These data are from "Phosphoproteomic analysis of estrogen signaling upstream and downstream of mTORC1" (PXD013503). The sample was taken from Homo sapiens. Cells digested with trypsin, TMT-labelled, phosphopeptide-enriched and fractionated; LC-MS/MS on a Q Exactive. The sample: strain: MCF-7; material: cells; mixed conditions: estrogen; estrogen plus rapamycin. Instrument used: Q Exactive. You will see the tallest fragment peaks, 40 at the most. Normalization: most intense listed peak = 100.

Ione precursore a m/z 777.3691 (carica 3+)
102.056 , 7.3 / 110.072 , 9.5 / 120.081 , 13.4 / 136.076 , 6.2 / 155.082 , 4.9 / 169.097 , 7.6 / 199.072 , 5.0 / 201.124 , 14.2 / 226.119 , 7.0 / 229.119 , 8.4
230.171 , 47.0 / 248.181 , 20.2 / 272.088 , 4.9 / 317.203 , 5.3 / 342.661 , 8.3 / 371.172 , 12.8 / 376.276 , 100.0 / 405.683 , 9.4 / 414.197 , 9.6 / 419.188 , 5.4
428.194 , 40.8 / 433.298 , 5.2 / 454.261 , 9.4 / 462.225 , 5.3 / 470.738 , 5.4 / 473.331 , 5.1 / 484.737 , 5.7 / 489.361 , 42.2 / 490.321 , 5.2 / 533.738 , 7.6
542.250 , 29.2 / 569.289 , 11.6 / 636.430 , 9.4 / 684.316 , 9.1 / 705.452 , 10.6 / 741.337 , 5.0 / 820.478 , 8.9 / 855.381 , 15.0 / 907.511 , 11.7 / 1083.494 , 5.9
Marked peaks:
- 376.28: y1+ +K(+229.16)
- 489.36: y2+ +L
- 636.43: y3+ +F
- 317.20: b1+ +(+229.16)-S
- 454.26: b2+ +H
- 569.29: b3+ +D
- 684.32: b4+ +D
- 342.66: b4++
- 741.34: b5+ +G
- 371.17: b5++
- 855.38: b6+ +N
- 428.19: b6++
- 484.74: b7++ +I
- 1083.49: b8+ +D
- 542.25: b8++
- 705.45: y4-H3PO4+
- 820.48: y5-H3PO4+
- 907.51: y6-H3PO4+
- 419.19: b6-H2O++
- 533.74: b8-NH3++
- 201.12: ID-CO internal
- 229.12: ID internal
- 102.06: imm E
- 110.07: imm H
- 120.08: imm F
- 230.17: intact tag
Sequence: (+229.16)-SHDDGNIDLESDS(+79.97)FLK(+229.16)
Est. probability: 0.90
Alternative assignments: (+229.16)-SHDDGNIDLES(+79.97)DSFLK(+229.16) (confidence 0.05)
Too few site-determining ions to place the modification firmly.
Monoisotopic mass: 2329.0881 Da
Backbone bonds with an ion: 11 of 15
Source protein: Protein SON (SON, P18583)
Protein's organism: Homo sapiens
Neutral mass: 2329.085 Da
Residues whose order the peaks leave open: L9-S13